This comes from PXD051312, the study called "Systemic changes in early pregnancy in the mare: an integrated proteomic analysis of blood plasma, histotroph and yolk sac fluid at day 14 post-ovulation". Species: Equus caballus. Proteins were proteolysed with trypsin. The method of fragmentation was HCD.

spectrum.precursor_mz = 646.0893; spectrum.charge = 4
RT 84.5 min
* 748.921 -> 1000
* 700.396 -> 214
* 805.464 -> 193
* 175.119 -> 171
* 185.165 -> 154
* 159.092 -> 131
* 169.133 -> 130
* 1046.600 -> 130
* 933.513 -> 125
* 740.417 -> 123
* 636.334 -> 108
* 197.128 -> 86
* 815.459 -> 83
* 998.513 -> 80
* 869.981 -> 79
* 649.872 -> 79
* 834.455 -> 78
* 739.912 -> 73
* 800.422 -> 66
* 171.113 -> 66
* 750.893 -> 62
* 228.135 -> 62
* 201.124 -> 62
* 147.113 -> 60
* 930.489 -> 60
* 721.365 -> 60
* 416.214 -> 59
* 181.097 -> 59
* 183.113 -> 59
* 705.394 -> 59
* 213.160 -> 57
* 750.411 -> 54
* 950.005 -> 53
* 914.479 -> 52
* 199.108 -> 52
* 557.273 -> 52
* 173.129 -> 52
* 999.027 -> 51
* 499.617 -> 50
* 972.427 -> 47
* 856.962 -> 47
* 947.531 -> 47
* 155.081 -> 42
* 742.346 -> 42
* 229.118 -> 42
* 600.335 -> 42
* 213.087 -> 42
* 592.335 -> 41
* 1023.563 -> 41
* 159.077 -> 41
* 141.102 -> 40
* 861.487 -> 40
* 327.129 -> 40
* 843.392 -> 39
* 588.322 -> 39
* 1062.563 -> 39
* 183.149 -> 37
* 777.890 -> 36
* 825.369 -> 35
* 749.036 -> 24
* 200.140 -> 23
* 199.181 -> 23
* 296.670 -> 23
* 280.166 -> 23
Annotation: 159.077 [b2], 159.092 [immonium W], 171.113 [PT-CO internal], 173.129 [TV-CO internal], 175.119 [y1], 181.097 [PT-H2O internal], 183.113 [TV-H2O internal], 185.165 [VI-CO internal], 199.108 [PT internal], 200.140 [NI-CO internal], 201.124 [TV internal], 213.087 [PD internal], 213.160 [VI internal], 228.135 [NI internal], 327.129 [PDN internal], 416.214 [b4], 499.617 [y12 3+], 588.322 [y4], 600.335 [y9 2+], 649.872 [y10 2+], 700.396 [y11 2+], 739.912 [y12-H2O 2+], 740.417 [y12-NH3 2+], 742.346 [b7], 748.921 [y12 2+], 805.464 [y13 2+], 815.459 [y6], 825.369 [b8-H2O], 843.392 [b8], 869.981 [y14 2+], 930.489 [y7], 972.427 [b9]
Top hit: ASKEPDNTELPTVIRDNINWLR (prob. 99%)
Theoretical neutral mass: 2580.3296 Da | Mass error: -0.6 ppm | Cleavages seen: 13 of 21 | Taxon: Equus caballus | Neutral mass: 2580.328 Da